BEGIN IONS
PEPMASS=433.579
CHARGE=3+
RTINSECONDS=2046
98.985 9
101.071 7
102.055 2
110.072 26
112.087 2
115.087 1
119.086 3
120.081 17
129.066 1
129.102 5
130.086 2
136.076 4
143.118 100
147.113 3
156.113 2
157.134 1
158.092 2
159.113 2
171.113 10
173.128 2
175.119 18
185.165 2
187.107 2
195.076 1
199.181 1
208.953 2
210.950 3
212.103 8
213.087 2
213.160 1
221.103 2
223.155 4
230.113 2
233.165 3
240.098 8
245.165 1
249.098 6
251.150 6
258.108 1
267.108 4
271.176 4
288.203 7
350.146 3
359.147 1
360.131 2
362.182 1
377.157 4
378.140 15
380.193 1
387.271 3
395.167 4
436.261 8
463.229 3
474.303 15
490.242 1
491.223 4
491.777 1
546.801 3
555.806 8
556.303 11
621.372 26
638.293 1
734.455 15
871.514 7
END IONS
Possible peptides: {"GIQEHLFSVLR": "near certain, 99%"}
Formula: C59H95N17O16
Matched intensity: 79%
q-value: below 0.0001
From protein: Pyrimidine/purine nucleotide 5'-monophosphate nucleosidase (VSAL_I0695, B6EGG4)
Protein positions: 92-102
Protein's organism: Aliivibrio salmonicida
Explained peaks:
ion	m/z
a2	143.118
imm H	110.072
y5	621.372
y1	175.119
imm F	120.081
y6	734.455
y4	474.303
y9-NH3²⁺	556.303
b2	171.113
y7²⁺	436.261
int QE-H2O	240.098
y9-H2O²⁺	555.806
y7	871.514
imm Q	101.071
y2	288.203
int HL	251.150
int EH-H2O	249.098
int EH	267.108
int HL-CO	223.155
a3	271.176
int QEH-H2O	377.157
int QEH	395.167
y3	387.271
int VL-CO	185.165
int SV-CO	159.113
y1-NH3	158.092
int QE-CO	230.113
imm R-NH3	112.087
int SV	187.107
imm E	102.055
int EHL-H2O	362.182
int QE	258.108
y8-H2O²⁺	491.777
int VL	213.160
int EHL	380.193

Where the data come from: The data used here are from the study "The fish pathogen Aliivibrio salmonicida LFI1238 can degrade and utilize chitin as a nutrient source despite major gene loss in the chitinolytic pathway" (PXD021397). Taxonomy: Aliivibrio salmonicida LFI1238. Cultures in minimal medium with 1% beta-chitin harvested at mid-exponential phase; supernatant, pellet and chitin-bound fractions; BugBuster lysis, TCA precipitation, short SDS-gel cleanup, in-gel trypsin digestion, C18 ZipTip; label-free LC-MS/MS on Q Exactive. For digestion, trypsin was used. Instrument = Q Exactive; fragmentation = HCD.